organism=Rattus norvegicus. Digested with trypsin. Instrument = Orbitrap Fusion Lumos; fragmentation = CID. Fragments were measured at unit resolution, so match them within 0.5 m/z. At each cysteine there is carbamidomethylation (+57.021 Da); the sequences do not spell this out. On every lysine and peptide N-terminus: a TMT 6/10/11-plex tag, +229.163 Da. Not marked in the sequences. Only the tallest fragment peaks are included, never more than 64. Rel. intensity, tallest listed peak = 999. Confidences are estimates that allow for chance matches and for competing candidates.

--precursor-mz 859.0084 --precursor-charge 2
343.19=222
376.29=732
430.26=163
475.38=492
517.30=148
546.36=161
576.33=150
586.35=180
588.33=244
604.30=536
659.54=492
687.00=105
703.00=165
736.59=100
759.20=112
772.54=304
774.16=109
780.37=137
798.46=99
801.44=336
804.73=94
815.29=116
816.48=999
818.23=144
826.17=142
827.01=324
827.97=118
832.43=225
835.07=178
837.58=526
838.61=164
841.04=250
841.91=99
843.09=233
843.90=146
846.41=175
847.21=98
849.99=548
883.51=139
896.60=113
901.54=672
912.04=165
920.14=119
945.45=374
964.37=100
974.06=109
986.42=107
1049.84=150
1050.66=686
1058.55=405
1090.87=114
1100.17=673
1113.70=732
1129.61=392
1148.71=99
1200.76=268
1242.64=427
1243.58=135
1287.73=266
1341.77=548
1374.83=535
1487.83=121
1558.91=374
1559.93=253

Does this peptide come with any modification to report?
No modifications to list.

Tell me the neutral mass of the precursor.
Mass (neutral) 1716.002 Da, computed as (m/z − 1.00728) × 2.

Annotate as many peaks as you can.
ion	m/z
y_1+ +K	376.29
y_2+ +V	475.38
y_3+ +L	588.33
y_4+ +A	659.54
y_5+ +I	772.54
y_6+ +E	901.54
y_8+ +PD	1113.70
y_9+ +S	1200.76
y_10+ +S	1287.73
y_11+ +S	1374.83
b_1+ +I	343.19
b_2+ +S	430.26
b_3+ +S	517.30
b_4+ +S	604.30
b_6+ +PD	816.48
b_7+ +E	945.45
b_8+ +I	1058.55
b_9+ +A	1129.61
b_10+ +L	1242.64
b_11+ +V	1341.77
b_4-H2O+	586.35
b_6-H2O+	798.46
a_4+	576.33
prec-H2O++	849.99
b_10+ isotope	1243.58

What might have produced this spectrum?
{"ISSSPDEIALVK": "99%"}

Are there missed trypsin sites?
There are none.

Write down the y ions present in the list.
y1, y2, y3, y4, y5, y6, y8, y9, y10 and y11.

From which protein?
Phospholipid-transporting ATPase (Atp11c, D3ZFC5), residues 492 to 503.

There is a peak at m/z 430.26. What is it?
m/z 430.26 is identified as b_2+, representing the first 2 residues (IS), charge 1+.